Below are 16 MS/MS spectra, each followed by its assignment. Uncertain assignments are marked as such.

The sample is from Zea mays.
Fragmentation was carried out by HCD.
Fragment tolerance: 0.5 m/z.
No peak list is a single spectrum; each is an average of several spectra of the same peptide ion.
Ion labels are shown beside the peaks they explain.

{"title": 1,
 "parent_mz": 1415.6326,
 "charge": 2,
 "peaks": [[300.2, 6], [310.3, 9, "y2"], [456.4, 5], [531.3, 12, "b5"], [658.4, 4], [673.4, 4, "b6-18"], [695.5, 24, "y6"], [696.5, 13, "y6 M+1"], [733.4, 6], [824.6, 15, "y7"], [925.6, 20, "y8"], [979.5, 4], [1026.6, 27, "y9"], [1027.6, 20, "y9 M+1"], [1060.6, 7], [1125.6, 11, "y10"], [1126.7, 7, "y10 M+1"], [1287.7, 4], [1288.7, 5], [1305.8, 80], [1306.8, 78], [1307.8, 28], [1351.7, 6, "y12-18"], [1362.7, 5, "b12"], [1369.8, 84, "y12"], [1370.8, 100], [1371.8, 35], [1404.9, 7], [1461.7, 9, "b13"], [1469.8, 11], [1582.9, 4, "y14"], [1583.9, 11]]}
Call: LC[Carbamidomethyl]DAAC[Carbamidomethyl]EGELENVPM[Oxidation]VTTESGLQYK
How sure: very likely
Calculated monoisotopic mass: 2829.2507 Da
Order taken from the database: L1-A5, C6-E11, P14-M15, S20-Q23, Y24-K25

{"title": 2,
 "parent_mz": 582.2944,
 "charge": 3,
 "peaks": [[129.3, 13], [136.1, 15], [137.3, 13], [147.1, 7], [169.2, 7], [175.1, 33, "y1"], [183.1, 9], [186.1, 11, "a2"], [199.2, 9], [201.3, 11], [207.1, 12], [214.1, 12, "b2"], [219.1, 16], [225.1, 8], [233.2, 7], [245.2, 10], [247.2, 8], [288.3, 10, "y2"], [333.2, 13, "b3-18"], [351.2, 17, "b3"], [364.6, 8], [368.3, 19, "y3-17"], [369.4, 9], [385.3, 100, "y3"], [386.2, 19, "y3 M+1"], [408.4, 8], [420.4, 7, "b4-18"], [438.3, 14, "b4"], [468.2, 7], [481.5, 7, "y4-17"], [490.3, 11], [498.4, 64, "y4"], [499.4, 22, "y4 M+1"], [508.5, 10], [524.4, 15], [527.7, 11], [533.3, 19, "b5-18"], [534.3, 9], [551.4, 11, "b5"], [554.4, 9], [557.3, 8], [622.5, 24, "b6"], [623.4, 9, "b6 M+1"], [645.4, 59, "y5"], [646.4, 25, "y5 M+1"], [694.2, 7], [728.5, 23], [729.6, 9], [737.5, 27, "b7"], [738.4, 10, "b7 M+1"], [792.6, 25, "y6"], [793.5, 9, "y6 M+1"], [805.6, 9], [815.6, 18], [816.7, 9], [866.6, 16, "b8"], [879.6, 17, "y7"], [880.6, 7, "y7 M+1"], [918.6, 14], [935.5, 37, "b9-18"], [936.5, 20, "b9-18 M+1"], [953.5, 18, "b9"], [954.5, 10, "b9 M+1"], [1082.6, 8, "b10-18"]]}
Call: NVHSLADESFM[Oxidation]IPLR
How sure: near certain
Calculated monoisotopic mass: 1743.8614 Da
Order taken from the database: N1-V2

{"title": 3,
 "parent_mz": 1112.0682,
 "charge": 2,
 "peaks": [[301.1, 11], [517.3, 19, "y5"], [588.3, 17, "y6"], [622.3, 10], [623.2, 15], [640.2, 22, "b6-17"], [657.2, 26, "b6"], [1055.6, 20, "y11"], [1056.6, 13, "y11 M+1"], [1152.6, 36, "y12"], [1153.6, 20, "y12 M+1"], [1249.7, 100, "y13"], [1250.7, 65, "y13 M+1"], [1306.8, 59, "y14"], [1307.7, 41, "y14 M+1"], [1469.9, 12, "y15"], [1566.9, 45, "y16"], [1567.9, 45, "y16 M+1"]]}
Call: LDANENPYGPPPEVAAALGSLK
How sure: very likely
Calculated monoisotopic mass: 2222.1219 Da
Order taken from the database: L1-N6, P12-A16, L18-K22

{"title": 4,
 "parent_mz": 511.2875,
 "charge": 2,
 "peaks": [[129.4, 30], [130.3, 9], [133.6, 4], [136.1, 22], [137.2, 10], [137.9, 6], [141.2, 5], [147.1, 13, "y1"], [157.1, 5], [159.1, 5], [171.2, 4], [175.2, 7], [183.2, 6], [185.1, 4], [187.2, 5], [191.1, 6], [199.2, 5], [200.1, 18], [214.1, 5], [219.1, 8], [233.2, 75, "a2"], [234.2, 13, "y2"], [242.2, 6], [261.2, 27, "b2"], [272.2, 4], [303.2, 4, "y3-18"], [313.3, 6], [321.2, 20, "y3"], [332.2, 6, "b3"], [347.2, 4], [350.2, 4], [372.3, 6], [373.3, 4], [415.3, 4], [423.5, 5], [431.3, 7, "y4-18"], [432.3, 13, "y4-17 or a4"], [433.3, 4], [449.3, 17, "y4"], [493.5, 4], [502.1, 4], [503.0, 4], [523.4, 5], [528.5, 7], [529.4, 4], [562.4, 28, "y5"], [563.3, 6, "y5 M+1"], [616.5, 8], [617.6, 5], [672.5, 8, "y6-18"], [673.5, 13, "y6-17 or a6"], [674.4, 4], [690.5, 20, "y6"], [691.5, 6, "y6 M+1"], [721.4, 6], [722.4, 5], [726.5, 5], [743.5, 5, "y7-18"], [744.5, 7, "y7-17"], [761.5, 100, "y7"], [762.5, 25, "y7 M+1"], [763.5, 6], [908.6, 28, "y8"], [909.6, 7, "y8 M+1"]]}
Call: LFAQLQSSK
How sure: near certain
Calculated monoisotopic mass: 1020.5604 Da
Order taken from the database: none

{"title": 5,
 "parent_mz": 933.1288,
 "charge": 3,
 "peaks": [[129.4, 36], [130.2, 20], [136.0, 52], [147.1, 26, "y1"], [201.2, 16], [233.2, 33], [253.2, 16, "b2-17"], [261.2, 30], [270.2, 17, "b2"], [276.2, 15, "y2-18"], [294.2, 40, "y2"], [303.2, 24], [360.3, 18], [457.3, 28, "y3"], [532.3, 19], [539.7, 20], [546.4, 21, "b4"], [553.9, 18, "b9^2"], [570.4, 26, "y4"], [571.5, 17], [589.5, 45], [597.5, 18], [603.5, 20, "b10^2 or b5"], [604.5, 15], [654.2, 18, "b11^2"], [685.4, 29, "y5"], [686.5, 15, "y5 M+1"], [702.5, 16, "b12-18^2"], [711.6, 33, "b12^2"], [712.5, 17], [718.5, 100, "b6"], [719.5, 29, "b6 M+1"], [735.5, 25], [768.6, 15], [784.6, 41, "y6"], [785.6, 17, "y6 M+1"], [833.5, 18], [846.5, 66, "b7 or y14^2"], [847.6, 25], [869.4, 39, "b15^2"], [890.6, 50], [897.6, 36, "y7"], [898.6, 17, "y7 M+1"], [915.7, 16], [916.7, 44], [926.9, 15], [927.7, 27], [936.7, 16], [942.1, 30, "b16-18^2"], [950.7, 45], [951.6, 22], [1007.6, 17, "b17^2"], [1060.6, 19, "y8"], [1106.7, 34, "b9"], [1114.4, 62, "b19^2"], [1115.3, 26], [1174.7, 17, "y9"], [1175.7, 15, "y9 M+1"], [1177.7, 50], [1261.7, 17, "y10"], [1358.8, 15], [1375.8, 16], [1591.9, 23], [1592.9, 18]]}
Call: LRFEGDKPYVTDN[Deamidated]SNYIVDLYFK
How sure: likely
Not ruled out: LRFEGDKPYVTDNSN[Deamidated]YIVDLYFK [long shot]
The fragments leave the site open.

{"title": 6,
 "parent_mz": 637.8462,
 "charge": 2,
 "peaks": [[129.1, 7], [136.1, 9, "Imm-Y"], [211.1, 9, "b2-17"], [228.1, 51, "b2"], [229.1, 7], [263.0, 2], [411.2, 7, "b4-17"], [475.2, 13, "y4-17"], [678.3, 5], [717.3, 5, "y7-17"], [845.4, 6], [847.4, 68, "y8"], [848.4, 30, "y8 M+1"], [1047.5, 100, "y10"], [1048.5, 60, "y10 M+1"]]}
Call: NISILGNAPYGR
How sure: toss-up

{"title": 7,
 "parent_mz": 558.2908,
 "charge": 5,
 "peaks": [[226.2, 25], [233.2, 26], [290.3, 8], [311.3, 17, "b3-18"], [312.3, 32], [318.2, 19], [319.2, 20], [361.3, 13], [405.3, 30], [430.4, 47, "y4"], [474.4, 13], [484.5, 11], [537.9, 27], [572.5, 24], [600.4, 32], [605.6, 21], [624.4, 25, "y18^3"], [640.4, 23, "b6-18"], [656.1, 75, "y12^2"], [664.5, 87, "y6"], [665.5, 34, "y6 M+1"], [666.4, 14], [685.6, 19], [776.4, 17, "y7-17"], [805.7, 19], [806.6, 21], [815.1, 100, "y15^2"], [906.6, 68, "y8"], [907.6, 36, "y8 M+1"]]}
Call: QAESNKPYGAIC[Carbamidomethyl]ASPAHVLEPHGLLK
How sure: very likely
Calculated monoisotopic mass: 2786.4174 Da
Order taken from the database: Q1-Y8, G9-I11, C12-S14, P15-V18, L19-E20, P21-H22, G23-K26

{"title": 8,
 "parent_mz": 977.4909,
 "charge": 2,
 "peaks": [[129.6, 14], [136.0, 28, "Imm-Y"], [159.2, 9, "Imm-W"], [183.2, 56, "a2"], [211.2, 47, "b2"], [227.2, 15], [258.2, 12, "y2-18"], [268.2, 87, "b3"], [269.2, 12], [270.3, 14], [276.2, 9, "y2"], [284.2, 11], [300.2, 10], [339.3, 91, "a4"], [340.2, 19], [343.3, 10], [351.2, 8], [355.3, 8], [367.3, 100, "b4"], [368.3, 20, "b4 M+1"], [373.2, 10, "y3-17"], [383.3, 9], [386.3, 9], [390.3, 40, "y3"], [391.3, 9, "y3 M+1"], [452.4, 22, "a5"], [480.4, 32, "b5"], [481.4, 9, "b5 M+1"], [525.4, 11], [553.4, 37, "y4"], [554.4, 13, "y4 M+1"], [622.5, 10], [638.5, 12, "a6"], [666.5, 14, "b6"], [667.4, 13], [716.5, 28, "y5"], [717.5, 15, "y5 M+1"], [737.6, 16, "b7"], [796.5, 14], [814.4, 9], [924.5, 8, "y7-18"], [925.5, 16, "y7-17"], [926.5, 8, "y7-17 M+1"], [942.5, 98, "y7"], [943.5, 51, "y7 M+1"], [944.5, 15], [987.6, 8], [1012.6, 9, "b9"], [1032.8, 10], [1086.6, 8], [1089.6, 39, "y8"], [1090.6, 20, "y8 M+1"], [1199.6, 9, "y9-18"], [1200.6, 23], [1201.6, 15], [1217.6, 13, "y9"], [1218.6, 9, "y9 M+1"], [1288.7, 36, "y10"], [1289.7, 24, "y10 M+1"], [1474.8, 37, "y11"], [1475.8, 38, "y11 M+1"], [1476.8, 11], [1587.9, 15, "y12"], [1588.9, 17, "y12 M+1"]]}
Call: PLGVIWAQFPEYYNEK
How sure: near certain
Calculated monoisotopic mass: 1952.9672 Da
Order taken from the database: P1-L2, P10-E11, E15-K16

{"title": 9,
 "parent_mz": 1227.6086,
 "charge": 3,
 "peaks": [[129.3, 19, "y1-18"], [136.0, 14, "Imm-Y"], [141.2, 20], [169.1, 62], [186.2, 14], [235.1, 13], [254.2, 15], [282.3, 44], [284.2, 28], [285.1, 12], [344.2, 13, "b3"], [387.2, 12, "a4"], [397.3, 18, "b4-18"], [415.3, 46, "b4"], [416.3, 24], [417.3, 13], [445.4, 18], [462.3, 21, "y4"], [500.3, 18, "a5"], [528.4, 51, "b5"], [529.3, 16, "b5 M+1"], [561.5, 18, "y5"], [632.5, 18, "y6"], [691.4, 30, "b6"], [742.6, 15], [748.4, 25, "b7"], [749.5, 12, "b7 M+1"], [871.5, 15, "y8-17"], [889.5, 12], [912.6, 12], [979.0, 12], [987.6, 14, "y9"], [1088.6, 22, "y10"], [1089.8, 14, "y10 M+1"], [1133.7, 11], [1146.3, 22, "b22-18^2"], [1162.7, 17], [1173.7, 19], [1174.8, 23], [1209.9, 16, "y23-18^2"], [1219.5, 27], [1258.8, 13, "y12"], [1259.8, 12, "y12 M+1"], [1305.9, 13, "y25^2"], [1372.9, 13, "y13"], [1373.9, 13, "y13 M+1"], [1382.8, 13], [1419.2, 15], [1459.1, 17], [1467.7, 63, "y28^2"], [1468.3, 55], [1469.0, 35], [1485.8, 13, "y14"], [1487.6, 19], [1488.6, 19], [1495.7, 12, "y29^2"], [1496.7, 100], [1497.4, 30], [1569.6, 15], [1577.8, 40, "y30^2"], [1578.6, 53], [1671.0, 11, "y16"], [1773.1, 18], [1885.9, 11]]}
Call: MDPAIYGPPESSITEAHITGQLNGLTVQQAVDEAK
How sure: very likely
Calculated monoisotopic mass: 3679.8040 Da
Order taken from the database: M1-P3, P8-E10, S11-T19, G20-Q21, G24-L25, V27-Q29, D32-K35

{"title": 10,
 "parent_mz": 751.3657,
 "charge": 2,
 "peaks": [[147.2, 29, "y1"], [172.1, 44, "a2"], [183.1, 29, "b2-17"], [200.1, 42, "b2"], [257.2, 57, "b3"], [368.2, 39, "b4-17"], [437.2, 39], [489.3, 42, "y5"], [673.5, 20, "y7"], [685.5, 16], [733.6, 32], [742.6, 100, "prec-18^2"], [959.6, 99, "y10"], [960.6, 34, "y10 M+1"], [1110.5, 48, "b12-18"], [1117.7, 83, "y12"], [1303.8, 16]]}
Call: QAGQSAGDNIADVAGK
How sure: very likely
Calculated monoisotopic mass: 1500.7168 Da
Order taken from the database: Q1-A2, S5-A6, G7-N9, I10-A11, D12-G15

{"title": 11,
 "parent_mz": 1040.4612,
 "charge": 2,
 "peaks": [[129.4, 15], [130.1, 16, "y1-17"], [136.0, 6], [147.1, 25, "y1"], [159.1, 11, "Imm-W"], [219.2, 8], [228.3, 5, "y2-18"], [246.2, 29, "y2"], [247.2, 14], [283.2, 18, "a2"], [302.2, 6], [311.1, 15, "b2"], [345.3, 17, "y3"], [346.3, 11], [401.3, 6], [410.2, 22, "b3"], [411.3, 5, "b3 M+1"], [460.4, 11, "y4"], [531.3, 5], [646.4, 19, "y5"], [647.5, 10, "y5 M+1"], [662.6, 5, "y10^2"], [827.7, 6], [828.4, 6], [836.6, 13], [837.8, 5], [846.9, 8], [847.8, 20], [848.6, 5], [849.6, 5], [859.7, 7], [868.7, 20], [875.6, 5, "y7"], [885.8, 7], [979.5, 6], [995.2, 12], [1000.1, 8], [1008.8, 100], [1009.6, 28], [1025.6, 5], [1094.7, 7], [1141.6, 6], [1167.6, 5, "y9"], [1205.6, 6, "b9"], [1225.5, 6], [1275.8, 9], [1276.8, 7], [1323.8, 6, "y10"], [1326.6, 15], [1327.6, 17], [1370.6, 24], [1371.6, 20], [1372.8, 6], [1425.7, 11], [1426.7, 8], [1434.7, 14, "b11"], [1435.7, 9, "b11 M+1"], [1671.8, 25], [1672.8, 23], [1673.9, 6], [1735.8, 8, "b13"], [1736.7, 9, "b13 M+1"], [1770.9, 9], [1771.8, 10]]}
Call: M[Oxidation]YVTMDRYENDWDVVK
How sure: near certain
Calculated monoisotopic mass: 2078.9078 Da
From protein: 2,3-bisphosphoglycerate-independent phosphoglycerate mutase (P30792)
Position in protein: 207-222
Order taken from the database: M1-Y2, T4-D6, Y8-E9, N10-D11

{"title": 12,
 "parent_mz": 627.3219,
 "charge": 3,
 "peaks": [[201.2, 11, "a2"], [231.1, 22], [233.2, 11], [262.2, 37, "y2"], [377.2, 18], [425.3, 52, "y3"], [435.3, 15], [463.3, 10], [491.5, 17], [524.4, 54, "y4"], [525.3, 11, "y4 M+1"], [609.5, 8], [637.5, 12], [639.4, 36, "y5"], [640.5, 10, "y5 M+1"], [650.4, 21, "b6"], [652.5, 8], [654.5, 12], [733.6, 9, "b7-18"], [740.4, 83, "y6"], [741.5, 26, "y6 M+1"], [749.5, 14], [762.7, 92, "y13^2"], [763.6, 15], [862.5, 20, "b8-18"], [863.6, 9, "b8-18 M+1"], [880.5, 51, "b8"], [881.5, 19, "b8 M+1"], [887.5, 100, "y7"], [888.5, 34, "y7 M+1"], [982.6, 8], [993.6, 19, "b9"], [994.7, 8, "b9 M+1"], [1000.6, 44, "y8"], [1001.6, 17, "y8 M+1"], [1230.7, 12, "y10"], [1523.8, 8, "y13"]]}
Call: MPKPPVTELFTDVYDK
How sure: near certain
Calculated monoisotopic mass: 1878.9437 Da
Order taken from the database: M1-K3, P4-V6, T7-E8, D15-K16

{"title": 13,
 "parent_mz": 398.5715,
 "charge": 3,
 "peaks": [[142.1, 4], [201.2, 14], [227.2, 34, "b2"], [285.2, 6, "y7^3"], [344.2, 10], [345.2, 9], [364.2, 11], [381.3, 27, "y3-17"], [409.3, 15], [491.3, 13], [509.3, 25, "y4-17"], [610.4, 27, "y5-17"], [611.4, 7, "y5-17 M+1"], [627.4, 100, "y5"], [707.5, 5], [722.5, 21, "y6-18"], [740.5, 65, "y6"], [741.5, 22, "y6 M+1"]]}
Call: LLNLLTQNHK
How sure: very likely
Calculated monoisotopic mass: 1192.6928 Da
Order taken from the database: T6-K10

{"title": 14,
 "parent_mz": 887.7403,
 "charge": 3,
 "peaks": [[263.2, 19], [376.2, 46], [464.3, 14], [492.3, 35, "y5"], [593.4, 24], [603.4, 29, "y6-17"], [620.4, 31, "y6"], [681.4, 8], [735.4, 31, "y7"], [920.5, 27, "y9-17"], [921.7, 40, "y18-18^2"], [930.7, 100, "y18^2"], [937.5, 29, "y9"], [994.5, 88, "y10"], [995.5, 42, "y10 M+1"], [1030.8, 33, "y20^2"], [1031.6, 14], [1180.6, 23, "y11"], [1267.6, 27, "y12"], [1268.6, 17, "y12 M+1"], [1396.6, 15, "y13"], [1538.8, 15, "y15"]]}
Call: LLDFIAEPHSAAESWGSDDQGSNSK
How sure: very likely
Calculated monoisotopic mass: 2660.1991 Da
Order taken from the database: L1-I5, A6-E7, P8-S10, S17-D18, G21-K25

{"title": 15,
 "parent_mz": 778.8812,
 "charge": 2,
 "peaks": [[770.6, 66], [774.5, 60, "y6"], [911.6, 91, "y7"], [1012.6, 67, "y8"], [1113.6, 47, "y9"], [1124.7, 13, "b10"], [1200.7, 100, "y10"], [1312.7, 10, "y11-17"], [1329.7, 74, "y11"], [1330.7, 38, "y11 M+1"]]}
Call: NLESTTHELVEER
How sure: near certain
Calculated monoisotopic mass: 1555.7478 Da
Order taken from the database: N1-L2, E8-V10, E11-R13

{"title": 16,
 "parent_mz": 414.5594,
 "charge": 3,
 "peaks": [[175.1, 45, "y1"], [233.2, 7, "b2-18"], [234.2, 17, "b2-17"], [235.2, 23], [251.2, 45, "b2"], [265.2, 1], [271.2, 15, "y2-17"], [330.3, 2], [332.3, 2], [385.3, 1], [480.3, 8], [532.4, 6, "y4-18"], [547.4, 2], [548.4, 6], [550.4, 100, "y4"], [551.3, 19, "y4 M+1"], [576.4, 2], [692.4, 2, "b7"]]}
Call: LHVGDAVDFLR
How sure: very likely
Calculated monoisotopic mass: 1240.6564 Da
Order taken from the database: L1-H2, V3-V7, D8-L10